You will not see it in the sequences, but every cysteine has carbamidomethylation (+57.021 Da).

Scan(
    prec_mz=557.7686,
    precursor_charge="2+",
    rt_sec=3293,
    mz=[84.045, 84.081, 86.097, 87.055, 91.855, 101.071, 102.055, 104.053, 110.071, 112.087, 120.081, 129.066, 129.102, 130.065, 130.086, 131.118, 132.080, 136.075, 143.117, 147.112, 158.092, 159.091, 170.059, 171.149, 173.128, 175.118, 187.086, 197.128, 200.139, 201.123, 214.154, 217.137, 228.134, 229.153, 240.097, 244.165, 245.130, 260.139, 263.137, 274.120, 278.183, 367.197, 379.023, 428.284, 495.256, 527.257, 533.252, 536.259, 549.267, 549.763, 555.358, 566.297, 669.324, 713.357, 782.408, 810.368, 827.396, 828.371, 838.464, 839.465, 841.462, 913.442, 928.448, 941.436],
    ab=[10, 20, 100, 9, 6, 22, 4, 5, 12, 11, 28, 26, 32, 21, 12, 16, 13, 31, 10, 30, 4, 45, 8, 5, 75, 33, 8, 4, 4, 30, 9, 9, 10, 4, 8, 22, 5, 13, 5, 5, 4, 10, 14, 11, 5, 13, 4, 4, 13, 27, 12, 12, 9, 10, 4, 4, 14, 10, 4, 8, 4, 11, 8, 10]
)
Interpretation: WTNFAQGYK (prob. 99%)
Elemental formula: C53H71N13O14 | Monoisotopic mass: 1113.5243 Da | Matched intensity: 33% | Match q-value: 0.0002 | Species: Saccharomyces cerevisiae | Residues the ladder does not order: G7-Y8
Peak identities: {"y1": 147.112, "y3": 367.197, "y4": 495.256, "y5": 566.297, "y6": 713.357, "y7": 827.396, "y8": 928.448, "y1-H2O": 129.102, "y1-NH3": 130.086, "y7-NH3": 810.368, "a2": 260.139, "immonium Q-NH3": 84.045, "immonium K-NH3": 84.081, "immonium N": 87.055, "immonium Q": 101.071, "immonium F": 120.081, "immonium Y": 136.075, "immonium W": 159.091}

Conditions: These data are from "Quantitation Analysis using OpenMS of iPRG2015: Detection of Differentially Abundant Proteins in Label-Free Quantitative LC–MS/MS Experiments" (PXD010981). The sample under study is from Saccharomyces cerevisiae. Recorded for this sample: strain: S288c (ATCC 204508); material: tryptic digest of whole cells with spiked-in protein digests; spike-in mixture: sample 1. Digestion protease: trypsin. Mass spectrometer Q Exactive, fragmentation HCD.